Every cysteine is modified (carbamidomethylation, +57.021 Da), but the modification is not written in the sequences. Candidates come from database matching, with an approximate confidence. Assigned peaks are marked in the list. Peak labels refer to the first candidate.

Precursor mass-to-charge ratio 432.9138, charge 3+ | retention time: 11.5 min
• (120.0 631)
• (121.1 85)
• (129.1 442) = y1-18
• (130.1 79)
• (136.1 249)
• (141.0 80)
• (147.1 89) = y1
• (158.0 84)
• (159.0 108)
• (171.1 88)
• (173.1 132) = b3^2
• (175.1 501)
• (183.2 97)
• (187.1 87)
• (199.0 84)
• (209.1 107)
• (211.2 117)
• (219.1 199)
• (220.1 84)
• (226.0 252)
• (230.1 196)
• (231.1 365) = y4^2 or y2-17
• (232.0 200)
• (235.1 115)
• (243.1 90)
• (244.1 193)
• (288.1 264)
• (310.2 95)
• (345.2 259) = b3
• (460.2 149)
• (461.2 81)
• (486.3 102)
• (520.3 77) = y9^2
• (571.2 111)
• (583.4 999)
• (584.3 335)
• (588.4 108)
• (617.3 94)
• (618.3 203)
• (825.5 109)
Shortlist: {"KESLQLHNVTK": "98%"}
Modifications: none; Formula: C56H97N17O18; Theoretical neutral mass: 1295.7197 Da; Cleavages seen: 3 of 10; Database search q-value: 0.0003; From protein: Triadin (TRDN, Q13061); Taxon: Homo sapiens; Neutral mass: 1295.720 Da

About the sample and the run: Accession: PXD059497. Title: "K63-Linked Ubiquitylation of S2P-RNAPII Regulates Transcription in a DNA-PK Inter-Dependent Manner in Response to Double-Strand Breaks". Sample from Homo sapiens. Recorded for this sample: strain: U2OS; material: cell lysate immunoprecipitate; treatment: untreated control; antibody: control IgG; extract: immunoprecipitation, on-bead digestion. The protease here was trypsin. These are HCD spectra acquired on Orbitrap Fusion Lumos. Expect fragment mass errors of up to 0.5 m/z.